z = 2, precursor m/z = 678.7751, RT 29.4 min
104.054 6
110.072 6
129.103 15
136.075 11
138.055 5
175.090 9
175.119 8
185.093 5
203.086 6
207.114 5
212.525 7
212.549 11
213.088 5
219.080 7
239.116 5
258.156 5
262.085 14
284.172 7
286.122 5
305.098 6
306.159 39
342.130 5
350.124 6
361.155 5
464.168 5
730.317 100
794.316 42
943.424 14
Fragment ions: 175.12 y1 +R, 306.16 y2 +M, 794.32 y6, 219.08 b2 +M[+15.9949]A, 350.12 b3 +M, 464.17 b4 +N, 730.32 y6-CH4SO, 286.12 b3-CH4SO, 104.05 imm. M
Leading candidate: M[+15.9949]AMNVPM[+15.9949]EDMR, 0.50; MAM[+15.9949]NVPM[+15.9949]EDMR, 0.45
The site of the modification is ambiguous.
Protein match: Serine--glyoxylate aminotransferase (SAMN04488557_3114, A0A1I7NRR5)
Position in protein: 21-31

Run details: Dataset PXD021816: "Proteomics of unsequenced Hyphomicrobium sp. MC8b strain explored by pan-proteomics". The biological source of the sample is Hyphomicrobium sp. MC8b. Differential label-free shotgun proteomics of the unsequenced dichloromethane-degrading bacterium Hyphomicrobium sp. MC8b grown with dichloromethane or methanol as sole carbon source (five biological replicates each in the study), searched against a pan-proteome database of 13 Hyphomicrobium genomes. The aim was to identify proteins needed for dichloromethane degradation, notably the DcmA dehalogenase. The sample: strain: MC8b; material: cells; medium: mineral minimal medium; time: exponential phase; genome: PRJEB40967. The proteins underwent trypsin digestion. Note that the instrument was Q Exactive HF.